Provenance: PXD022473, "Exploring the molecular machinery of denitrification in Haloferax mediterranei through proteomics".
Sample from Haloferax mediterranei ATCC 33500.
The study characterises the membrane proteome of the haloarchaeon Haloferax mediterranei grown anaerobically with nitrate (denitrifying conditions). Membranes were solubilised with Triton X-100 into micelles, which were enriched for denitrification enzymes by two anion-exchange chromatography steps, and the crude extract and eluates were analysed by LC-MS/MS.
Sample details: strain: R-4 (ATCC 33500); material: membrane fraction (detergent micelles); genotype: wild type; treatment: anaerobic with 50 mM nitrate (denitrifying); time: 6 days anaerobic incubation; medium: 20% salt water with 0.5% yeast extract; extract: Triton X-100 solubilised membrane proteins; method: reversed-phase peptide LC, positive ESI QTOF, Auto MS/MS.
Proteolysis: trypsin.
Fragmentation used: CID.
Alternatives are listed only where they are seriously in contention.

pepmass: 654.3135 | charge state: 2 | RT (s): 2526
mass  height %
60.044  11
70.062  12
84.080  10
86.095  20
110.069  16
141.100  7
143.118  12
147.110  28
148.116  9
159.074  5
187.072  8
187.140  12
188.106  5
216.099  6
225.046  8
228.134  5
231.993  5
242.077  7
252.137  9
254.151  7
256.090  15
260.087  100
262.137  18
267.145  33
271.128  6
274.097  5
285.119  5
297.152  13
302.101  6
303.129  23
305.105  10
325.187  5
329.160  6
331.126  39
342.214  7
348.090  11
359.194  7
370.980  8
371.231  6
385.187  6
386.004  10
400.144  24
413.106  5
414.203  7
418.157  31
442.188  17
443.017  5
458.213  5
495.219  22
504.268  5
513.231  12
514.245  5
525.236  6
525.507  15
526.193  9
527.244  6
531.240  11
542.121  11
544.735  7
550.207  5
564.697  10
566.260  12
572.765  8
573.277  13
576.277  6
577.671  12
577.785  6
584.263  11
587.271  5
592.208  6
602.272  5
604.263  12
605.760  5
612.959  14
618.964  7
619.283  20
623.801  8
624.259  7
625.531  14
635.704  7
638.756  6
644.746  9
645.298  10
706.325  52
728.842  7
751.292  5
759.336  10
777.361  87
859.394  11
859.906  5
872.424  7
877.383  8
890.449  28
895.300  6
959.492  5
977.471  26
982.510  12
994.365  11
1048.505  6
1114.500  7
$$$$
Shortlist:
- SGDASLASDLEDK: probable
Modifications: none
Molecular formula: C52H86N14O25
Calculated mass: 1306.5889 Da
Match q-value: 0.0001
Source protein: ABC transporter ATP-binding protein (abc31A, I3R2T9)
Neutral mass: 1306.612 Da
Residues whose order the peaks leave open: S1-D3, L10-E11, D12-K13
Peak assignments:
- 60.044: a1
- 84.080: immonium K-NH3
- 86.095: immonium L/I
- 159.074: int AS
- 187.072: int DA
- 242.077: b3-H2O
- 260.087: b3
- 262.137: y2
- 303.129: a4
- 331.126: b4
- 359.194: int SLAS
- 400.144: b5-H2O
- 418.157: b5
- 504.268: y4
- 513.231: b6-H2O
- 531.240: b6
- 573.277: y11-H2O^2
- 584.263: b7-H2O
- 602.272: b7
- 619.283: y5
- 645.298: precursor-H2O^2
- 706.325: y6
- 777.361: y7
- 872.424: y8-H2O
- 890.449: y8
- 977.471: y9
- 1048.505: y10